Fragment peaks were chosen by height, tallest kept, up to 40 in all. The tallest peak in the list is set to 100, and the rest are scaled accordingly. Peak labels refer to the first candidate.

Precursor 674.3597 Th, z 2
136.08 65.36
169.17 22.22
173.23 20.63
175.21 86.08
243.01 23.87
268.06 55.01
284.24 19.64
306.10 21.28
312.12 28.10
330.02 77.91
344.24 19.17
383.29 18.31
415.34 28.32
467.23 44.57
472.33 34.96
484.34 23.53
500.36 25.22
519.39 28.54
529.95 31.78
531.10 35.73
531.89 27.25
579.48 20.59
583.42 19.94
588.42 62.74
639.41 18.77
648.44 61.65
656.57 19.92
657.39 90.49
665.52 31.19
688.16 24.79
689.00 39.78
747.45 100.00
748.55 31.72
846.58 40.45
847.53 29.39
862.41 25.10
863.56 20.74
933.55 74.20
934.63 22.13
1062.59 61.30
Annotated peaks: y1+ at 175.21 | y4+ at 519.39 | y5+ at 648.44 | y6+ at 747.45 | y7+ at 846.58 | y8+ at 933.55 | y8++ at 467.23 | y9+ at 1062.59 | y10++ at 588.42 | b2+ at 173.23 | b4+ at 415.34 | b10++ at 529.95 | y10-H2O++ at 579.48 | b5-H2O+ at 484.34 | b6-H2O+ at 583.42 | parent-H2O++ at 665.52 | y6+ iso1 at 748.55 | y8+ iso1 at 934.63
Assignment: ATLESVVETKDR (confident, 99%)
PTMs: none
Formula: C56H98N16O22
Calculated monoisotopic mass: 1346.7042 Da
Error: +0.5 ppm
Explained intensity: 52%
Protein match: Outer membrane protein assembly factor BamA (bamA, A0A2N9ASX0)
Species: Methylorubrum extorquens
Neutral mass: 1346.705 Da

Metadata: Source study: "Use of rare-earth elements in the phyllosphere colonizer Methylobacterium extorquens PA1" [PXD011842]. The sample is from Methylorubrum extorquens PA1. Conditions of this sample: strain: PA1; material: bacterial cells. Proteins were proteolysed with trypsin. Fragmentation by HCD; spectra measured on Orbitrap Fusion. MS2 resolution: low (0.5 m/z tolerance).